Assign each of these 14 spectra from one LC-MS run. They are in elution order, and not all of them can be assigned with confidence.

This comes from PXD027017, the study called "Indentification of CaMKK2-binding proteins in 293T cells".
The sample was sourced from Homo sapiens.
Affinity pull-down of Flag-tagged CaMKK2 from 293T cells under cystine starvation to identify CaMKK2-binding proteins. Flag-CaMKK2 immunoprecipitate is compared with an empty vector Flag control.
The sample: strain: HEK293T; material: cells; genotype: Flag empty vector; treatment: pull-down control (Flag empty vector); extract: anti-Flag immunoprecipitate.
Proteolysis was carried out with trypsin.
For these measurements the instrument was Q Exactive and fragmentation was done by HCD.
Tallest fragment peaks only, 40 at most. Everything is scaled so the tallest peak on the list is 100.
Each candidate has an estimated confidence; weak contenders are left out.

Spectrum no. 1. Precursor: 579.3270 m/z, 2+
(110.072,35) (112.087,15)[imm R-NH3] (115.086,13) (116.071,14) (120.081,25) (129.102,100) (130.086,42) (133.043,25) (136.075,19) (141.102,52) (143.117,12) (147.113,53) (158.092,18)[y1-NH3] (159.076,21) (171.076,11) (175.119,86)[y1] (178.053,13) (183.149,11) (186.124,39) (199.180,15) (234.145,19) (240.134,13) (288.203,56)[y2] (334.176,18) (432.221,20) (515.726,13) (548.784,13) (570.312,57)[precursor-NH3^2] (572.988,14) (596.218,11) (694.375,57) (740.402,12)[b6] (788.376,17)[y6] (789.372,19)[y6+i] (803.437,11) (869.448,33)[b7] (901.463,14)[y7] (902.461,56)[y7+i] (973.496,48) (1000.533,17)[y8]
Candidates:
* RVINQEELR at M+1 (0.99)

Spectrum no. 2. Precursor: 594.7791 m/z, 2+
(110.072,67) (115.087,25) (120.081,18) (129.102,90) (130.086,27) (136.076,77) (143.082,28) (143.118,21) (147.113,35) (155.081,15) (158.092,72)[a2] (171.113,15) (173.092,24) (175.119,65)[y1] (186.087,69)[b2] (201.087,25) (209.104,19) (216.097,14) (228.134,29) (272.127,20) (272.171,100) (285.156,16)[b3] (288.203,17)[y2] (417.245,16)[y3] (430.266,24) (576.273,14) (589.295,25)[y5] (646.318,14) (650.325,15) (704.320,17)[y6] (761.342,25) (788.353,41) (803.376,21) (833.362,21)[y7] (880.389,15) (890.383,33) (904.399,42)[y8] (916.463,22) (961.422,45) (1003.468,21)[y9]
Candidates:
* [Carbamidomethyl]-GAVAEDGDELR (0.75)

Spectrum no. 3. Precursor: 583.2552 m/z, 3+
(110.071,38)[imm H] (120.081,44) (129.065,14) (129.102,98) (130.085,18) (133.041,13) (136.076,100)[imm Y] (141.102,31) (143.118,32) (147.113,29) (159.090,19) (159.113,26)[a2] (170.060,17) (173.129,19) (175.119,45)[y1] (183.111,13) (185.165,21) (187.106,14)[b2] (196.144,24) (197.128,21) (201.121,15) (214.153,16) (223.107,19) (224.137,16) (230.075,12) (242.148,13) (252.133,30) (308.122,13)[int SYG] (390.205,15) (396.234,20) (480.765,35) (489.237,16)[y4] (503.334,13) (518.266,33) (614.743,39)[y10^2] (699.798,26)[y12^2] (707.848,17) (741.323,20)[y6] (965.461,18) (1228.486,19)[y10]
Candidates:
* VSYGIGD[Carbamidomethyl]EEHDQEGR (0.15)
* VSYGIGDEE[Carbamidomethyl]HDQEGR (0.10)
* VSYGIGDE[Carbamidomethyl]EHDQEGR (0.10)
The doubt is over which residue is modified.

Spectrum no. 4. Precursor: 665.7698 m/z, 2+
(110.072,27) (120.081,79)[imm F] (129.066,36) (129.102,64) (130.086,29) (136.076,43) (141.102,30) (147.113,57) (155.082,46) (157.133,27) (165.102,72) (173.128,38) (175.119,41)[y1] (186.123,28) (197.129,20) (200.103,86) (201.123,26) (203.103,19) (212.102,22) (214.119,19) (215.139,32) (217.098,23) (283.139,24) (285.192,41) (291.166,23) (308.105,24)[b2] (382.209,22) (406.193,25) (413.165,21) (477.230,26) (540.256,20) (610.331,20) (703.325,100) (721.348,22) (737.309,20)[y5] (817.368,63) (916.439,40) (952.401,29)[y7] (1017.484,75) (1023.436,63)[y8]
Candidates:
* FC[Carbamidomethyl]ANTC[Propionamide]VEC[Carbamidomethyl]R (0.40)

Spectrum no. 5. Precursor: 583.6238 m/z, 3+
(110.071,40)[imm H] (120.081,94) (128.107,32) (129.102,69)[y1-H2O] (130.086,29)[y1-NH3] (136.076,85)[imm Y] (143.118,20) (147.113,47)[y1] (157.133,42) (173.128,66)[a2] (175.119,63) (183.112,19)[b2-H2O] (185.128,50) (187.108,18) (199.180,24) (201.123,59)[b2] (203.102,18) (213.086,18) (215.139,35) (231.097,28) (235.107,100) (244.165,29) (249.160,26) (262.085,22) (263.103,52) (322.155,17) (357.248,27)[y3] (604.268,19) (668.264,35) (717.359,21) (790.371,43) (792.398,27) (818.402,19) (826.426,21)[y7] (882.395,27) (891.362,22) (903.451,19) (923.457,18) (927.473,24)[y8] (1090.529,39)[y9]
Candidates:
* VTEETVYTC[Propionamide]TGHPLK (0.35)

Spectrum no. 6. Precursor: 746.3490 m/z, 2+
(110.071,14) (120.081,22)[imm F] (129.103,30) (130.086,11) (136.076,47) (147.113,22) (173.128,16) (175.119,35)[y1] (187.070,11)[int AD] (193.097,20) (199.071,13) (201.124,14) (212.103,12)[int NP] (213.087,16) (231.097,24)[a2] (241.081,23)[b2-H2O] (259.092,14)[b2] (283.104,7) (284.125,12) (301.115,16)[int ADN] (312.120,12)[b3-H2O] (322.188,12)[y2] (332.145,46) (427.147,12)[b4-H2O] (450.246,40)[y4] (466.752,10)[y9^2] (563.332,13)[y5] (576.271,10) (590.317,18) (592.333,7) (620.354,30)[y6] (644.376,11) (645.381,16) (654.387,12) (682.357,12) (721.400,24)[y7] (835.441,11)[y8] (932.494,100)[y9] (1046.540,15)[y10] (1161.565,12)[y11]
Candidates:
* EEADNPNTGIGAFR at M+1 (0.99)

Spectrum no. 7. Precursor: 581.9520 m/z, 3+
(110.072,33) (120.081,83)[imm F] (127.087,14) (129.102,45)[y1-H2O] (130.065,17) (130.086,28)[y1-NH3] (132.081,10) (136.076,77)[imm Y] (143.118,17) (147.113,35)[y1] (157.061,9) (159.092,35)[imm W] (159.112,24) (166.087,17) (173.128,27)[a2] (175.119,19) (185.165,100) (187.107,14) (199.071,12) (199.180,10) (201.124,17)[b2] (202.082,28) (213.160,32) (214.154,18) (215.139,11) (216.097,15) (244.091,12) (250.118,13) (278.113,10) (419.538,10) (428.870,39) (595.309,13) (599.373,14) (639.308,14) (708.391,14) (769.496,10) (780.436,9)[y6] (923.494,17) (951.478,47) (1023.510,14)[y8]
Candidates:
* ISNYGWDQSDK[Carbamidomethyl]FVK (0.20)
* ISNYGWDQSD[Carbamidomethyl]KFVK (0.20)
The doubt is over which residue is modified.

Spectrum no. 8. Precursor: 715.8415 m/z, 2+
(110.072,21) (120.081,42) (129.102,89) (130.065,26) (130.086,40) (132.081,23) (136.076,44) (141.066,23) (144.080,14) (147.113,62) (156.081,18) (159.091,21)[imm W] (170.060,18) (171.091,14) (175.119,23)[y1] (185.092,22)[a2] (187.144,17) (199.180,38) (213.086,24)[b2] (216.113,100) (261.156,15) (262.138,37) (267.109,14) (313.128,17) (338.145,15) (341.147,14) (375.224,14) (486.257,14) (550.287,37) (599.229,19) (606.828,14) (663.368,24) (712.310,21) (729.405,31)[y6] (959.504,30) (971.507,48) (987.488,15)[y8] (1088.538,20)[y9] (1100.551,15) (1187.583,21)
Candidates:
* DPETEEPLWASR at M+1 (0.65)

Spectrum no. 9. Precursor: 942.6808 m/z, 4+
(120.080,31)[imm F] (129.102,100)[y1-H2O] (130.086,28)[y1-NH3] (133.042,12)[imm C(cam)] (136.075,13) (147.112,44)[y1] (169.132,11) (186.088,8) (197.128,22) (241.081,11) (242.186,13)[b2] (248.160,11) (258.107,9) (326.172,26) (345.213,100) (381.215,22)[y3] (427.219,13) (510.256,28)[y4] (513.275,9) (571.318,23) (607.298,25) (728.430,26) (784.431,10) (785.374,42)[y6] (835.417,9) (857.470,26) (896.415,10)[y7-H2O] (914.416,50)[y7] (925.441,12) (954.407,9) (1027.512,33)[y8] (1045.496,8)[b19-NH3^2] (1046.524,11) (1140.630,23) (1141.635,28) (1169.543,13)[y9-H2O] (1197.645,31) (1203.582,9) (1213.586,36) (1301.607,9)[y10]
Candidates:
* LKVESEENDQTFSEKPASSTEENC[Carbamidomethyl]LEFQESFK at M+1 (0.80)
* LKVESEEN[Deamidated]DQTFSEKPASSTEENC[Carbamidomethyl]LEFQESFK (0.05)
The extra dalton could be deamidation or an isotope peak.

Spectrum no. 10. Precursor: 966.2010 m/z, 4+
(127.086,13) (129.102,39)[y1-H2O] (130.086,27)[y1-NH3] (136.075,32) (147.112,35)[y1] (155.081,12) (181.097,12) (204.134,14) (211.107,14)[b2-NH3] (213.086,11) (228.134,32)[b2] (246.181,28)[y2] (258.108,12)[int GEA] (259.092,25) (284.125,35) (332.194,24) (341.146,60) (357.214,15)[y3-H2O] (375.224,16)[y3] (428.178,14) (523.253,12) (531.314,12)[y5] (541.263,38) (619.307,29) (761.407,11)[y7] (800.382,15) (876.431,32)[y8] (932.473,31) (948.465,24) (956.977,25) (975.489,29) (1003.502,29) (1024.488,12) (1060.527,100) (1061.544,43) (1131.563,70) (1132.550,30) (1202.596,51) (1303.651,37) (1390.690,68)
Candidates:
* VQGEAVSNIQENTQTPTVQEESEEEEVDETGVEVK at M+1 (0.55)

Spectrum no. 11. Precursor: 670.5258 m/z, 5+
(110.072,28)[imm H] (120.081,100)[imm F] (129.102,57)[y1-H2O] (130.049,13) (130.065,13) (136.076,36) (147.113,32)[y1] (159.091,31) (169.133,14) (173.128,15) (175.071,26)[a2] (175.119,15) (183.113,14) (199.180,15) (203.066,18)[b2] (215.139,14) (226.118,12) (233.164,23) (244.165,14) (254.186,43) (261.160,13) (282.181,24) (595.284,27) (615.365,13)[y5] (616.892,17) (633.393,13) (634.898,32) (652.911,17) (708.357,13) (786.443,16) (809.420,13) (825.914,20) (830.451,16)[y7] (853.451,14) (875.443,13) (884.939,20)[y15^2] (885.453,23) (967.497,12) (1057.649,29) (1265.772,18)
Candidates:
* DSNQTPHLLLTEDDPQSQHM[Oxidation]TLSQAFHLK at M+1 (0.55)

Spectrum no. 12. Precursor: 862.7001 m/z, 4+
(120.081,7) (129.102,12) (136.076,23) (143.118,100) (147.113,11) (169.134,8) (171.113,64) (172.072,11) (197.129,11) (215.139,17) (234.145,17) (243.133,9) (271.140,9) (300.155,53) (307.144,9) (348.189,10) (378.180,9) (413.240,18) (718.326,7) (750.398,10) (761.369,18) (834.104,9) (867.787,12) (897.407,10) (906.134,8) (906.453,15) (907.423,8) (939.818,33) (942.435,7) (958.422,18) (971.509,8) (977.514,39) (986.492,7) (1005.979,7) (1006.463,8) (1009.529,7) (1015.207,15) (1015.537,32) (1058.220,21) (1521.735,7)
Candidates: unassigned

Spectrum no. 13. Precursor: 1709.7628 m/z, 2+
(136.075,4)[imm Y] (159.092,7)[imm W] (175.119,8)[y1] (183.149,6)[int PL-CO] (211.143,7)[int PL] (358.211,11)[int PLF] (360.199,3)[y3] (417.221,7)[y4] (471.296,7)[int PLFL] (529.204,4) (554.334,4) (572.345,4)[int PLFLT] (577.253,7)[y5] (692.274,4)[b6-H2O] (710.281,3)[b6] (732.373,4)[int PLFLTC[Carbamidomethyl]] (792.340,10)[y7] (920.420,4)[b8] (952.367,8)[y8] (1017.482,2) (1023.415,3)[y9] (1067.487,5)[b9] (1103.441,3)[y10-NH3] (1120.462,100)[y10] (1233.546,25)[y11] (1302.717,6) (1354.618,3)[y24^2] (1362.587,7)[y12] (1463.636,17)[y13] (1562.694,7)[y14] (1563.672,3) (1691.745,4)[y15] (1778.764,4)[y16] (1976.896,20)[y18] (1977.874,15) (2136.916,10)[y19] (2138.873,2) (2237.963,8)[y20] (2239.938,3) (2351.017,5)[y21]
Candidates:
* YSWSGEPLFLTC[Carbamidomethyl]PTSEVTELPAC[Carbamidomethyl]SQC[Carbamidomethyl]GGQR at M+1 (0.99)

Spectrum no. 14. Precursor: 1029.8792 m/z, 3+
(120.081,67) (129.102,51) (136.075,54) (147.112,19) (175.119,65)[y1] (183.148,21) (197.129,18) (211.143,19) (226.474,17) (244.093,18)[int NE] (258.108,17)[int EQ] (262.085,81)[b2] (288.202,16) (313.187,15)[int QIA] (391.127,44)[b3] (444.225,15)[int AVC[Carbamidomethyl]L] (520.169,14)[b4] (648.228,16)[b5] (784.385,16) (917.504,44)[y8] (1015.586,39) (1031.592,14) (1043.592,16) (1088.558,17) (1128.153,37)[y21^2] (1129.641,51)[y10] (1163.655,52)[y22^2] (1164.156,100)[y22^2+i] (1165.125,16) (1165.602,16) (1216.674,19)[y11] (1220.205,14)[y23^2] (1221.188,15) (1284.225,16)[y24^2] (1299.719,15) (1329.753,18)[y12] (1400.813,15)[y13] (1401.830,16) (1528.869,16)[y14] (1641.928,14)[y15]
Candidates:
* M[Oxidation]NEEQIAAVC[Carbamidomethyl]LAVLQALSVLHAQGVIHR at M+1 (0.99)